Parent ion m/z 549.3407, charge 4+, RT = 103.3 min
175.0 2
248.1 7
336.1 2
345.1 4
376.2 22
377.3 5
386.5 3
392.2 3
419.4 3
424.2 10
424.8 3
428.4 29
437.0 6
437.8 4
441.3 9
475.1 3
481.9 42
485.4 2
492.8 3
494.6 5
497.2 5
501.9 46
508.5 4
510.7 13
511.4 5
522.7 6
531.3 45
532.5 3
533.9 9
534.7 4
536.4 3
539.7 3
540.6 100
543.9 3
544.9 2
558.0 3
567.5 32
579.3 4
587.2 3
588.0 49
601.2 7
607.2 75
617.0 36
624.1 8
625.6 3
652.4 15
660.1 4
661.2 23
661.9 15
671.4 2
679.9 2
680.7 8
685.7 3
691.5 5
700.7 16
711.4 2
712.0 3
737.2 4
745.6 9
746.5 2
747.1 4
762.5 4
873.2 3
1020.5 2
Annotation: 588.0 (y6²⁺), 501.9 (b7-H2O²⁺), 531.3 (y5²⁺), 481.9 (y4²⁺), 617.0 (b9²⁺), 567.5 (b8²⁺), 428.4 (b6-H2O²⁺), 661.2 (y7²⁺), 376.2 (y1), 652.4 (y7-H2O²⁺), 510.7 (b7²⁺), 424.2 (y3²⁺), 441.3 (y7³⁺), 377.3 (y1 M+1), 762.5 (y9²⁺), 712.0 (y8²⁺), 671.4 (b4), 1020.5 (b7)
Rank 1: (+229.16)-SLLQTTFLVDNK(+229.16)K(+229.16)
Assignment confidence: high
Molecular formula: C92[13C]12H175N20[15N]3O27 | Calculated mass: 2193.3341 Da | Mass error: -0.2 ppm | Matched intensity: 51% | Source protein: N-alpha-acetyltransferase 35, NatC auxiliary subunit (Naa35, Q6PHQ8) | Protein positions: 369-381 | Stretches of unproven order: S1-Q4, N11-K12

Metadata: Species: Mus musculus. Proteolytic enzyme: trypsin. Fragmentation was carried out by CID. MS2 resolution: low (0.5 m/z tolerance).